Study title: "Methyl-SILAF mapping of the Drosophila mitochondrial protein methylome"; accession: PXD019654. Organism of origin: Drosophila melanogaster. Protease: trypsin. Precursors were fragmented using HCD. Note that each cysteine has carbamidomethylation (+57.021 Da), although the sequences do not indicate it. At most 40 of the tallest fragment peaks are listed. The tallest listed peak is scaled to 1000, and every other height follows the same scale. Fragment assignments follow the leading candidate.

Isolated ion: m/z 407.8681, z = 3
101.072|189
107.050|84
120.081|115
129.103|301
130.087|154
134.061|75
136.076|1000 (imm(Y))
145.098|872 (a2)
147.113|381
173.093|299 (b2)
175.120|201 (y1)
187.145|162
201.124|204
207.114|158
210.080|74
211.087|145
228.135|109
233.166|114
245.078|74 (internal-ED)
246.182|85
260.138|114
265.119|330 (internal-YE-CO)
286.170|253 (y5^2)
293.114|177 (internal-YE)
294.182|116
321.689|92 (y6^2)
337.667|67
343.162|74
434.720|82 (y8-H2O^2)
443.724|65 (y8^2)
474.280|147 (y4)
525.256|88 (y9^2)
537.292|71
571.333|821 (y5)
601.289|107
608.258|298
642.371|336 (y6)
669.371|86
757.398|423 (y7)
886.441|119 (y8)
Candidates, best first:
* TAYEDAPGNKR - near certain, 99%
Molecular formula: C51H80N16O19
Precursor error: +3.2 ppm
Cleavages seen: 7 of 10
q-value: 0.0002
Precursor neutral mass: 1220.582 Da